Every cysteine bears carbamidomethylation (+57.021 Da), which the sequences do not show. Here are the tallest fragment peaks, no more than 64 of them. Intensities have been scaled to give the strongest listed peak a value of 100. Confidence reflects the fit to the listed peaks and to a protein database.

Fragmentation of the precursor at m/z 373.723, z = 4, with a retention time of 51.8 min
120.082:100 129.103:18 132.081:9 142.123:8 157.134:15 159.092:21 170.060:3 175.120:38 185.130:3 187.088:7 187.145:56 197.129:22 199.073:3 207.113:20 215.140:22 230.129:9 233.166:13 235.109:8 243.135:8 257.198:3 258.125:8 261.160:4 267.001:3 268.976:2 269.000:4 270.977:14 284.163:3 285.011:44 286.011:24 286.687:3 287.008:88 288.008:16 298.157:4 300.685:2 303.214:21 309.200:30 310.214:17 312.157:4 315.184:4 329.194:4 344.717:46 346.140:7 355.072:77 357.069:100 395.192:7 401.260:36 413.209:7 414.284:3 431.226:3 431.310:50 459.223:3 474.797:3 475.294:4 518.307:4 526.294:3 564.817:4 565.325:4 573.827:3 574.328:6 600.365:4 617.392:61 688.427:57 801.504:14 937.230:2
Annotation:
Imm-F: 120.082
y4: 617.392
y5: 688.427
a2: 187.145
y3: 431.310
y5^2+: 344.717
y1: 175.120
y6^2+: 401.260
y4^2+: 309.200
b2-18: 197.129
b2: 215.140
Imm-W: 159.092
y2: 303.214
internal SF-28: 207.113
b3-18: 310.214
internal LA-28: 157.134
y6: 801.504
internal FL-28: 233.166
internal AW-28: 230.129
internal LE: 243.135
internal AW: 258.125
internal SF: 235.109
internal FL: 261.160
y8^2+: 518.307
y4-17: 600.365
internal WK: 315.184
y9-18^2+: 573.827
internal LA: 185.130
internal KK: 257.198
y7^2+: 474.797
b5-18: 526.294
y3-17: 414.284
y4-17^2+: 300.685
First choice: ITLESFLAWKKR
Confidence in the match: 99%
Calculated monoisotopic mass: 1490.8609 Da | Share of listed intensity explained: 59% | Bond coverage: 9 of 11 | Protein: Zinc finger CCCH domain-containing protein 15 (ZC3H15, Q8WU90) | Residues: 250-261 | Organism: Homo sapiens | Order not shown by the fragments: I1-T2, L3-E4

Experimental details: The material is from Homo sapiens. Protein cleavage by trypsin. MS/MS fragmentation: HCD.